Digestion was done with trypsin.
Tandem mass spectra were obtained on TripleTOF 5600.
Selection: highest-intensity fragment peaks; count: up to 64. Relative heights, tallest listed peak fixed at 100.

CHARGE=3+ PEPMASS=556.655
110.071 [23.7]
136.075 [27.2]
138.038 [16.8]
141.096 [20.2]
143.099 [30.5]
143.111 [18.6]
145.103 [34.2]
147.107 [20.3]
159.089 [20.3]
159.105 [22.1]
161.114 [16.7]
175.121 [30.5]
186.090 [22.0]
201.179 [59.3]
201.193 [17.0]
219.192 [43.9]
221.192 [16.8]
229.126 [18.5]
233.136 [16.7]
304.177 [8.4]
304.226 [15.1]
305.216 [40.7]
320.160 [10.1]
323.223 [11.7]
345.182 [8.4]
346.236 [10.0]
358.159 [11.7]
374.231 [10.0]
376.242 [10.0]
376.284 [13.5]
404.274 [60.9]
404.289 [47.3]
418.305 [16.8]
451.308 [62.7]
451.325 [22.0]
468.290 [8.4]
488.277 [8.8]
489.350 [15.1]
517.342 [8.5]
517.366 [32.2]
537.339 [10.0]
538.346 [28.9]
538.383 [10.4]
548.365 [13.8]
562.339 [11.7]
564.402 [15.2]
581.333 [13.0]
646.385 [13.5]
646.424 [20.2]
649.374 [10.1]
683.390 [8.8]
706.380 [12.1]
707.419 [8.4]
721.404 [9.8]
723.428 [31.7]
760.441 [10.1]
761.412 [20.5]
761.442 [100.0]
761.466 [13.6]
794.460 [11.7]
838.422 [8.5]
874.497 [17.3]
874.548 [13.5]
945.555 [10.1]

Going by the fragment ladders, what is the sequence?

Precursor record: m/z 556.655 | charge 3+ | neutral mass 1666.943 Da.

y fragments, read from the C-terminus, starting with one water and one proton (19.018):
y1 451.325: +432.307 = K(+304.21)
y2 538.346: +87.021 = S
y4 723.428: +185.082 = tentatively A + N, or G + Q, order unknown
y5 794.460: +71.032 = A
Mass difference, last y ion to MH+: 873.49 = a stretch that the mass alone does not identify

b ions read from the N-terminal end; the starting point is a proton (1.007):
b1 404.274: +403.267 = V with the terminal +304.21
b2 517.366: +113.092 = L/I
b3 646.424: +129.058 = E
b4 761.442: +115.018 = D
b6 945.555: +184.113 = tentatively A + L/I, order unknown

Between the cleavages of b 761.442 and y 794.460, by the precursor mass: 113.06 = L/I

Putting the steps together: (+304.21)-VLEDLA{185.082}SK(+304.21). This is not a full sequence. Read L as L or I.

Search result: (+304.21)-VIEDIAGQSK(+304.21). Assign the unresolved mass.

185.082 = GQ (calculated 185.080)
Peptide mass: 1666.972 Da (calculated).

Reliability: near certain
Annotation:
451.33  y1
538.35  y2
723.43  y4
794.46  y5
404.27  b1
517.37  b2
646.42  b3
761.44  b4
874.50  b5
945.56  b6
649.37  y3-NH3
706.38  y4-NH3
376.28  a1
358.16  internal-IED
305.22  cleaved tag